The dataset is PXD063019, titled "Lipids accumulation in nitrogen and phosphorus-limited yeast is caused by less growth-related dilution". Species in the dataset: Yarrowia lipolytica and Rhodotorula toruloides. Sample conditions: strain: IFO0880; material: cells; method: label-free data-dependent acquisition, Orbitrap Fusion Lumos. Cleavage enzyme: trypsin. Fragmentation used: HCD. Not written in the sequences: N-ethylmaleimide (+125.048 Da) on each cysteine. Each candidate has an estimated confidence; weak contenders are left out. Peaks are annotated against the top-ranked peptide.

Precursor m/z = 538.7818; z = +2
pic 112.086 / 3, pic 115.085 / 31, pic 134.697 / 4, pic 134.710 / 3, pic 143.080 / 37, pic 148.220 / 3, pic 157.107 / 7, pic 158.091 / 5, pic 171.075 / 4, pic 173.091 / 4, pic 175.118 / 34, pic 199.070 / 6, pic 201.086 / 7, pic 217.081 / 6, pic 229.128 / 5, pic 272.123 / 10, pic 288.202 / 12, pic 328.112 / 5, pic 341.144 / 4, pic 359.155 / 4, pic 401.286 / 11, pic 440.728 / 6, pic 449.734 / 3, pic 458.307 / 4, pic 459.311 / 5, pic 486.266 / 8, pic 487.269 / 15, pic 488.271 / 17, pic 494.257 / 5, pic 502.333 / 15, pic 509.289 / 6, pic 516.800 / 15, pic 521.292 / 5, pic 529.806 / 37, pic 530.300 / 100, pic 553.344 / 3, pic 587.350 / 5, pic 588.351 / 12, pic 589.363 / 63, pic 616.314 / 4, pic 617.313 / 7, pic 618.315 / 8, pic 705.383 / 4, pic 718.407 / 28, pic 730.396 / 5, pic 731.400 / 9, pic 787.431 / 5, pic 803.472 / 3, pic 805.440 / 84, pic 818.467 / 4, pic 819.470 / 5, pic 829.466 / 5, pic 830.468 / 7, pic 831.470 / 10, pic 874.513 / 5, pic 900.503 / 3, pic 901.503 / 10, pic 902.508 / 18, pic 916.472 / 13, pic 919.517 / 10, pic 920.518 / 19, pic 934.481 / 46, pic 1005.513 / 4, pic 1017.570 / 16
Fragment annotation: 175.118 y1, 288.202 y2, 401.286 y3, 502.333 y4, 589.363 y5, 718.407 y6, 805.440 y7, 934.481 y8, 1005.513 y9, 143.080 b2, 272.123 b3, 359.155 b4, 157.107 y1-H2O, 158.091 y1-NH3, 787.431 y7-H2O, 916.472 y8-H2O, 494.257 y9-H2O++, 341.144 b4-H2O, 115.085 a2, 173.091 int AE-CO, 199.070 int ES-H2O, 201.086 int AE, 217.081 int ES, 112.086 imm(R-NH3)
Best hit: AAESESTLLR, very strong
Elemental formula: C44H77N13O18
Calculated monoisotopic mass: 1075.5510 Da
Error: -1.8 ppm
Share of listed intensity explained: 51%
Backbone bonds with an ion: 9 of 9
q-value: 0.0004
Neutral mass: 1075.549 Da
Residues the ladder does not order: none